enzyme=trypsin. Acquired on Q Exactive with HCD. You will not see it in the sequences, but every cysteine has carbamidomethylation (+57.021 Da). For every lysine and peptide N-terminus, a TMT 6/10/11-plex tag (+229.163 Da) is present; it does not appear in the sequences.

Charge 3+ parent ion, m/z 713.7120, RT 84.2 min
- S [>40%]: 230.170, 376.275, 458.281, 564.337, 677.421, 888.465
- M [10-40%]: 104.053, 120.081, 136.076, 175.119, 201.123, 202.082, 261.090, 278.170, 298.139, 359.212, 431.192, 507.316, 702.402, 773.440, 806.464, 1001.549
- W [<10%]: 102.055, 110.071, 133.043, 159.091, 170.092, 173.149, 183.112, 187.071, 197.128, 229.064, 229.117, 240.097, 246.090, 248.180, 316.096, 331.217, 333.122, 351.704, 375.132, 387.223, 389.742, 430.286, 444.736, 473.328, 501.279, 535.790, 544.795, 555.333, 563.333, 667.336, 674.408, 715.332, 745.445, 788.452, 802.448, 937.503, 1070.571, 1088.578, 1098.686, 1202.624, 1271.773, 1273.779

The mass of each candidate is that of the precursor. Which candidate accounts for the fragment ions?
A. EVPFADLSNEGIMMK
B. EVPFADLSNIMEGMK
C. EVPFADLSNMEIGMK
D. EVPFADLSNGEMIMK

EVPFADLSNMEIGMK, labeled C. The matched b and y ions number 12 for A, 13 for B, 15 for C and 12 for D.

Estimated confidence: 0.99
Assignments: 102.055 = imm(E); 104.053 = imm(M); 120.081 = imm(F); 183.112 = internal-LS-H2O; 187.071 = internal-AD; 197.128 = internal-VP; 201.123 = internal-LS; 202.082 = internal-SN; 229.117 = internal-DL; 230.170 = tag ion; 246.090 = internal-NM; 261.090 = internal-ME; 331.217 = a1; 333.122 = internal-SNM; 359.212 = b1; 375.132 = internal-NME; 376.275 = y1; 430.286 = a2; 431.192 = internal-PFAD; 458.281 = b2; 507.316 = y2; 555.333 = b3; 564.337 = y3; 674.408 = a4; 677.421 = y4; 702.402 = b4; 745.445 = a5; 773.440 = b5; 788.452 = y5-H2O; 806.464 = y5; 888.465 = b6; 937.503 = y6; 1001.549 = b7; 1070.571 = b8-H2O; 1088.578 = b8; 1202.624 = b9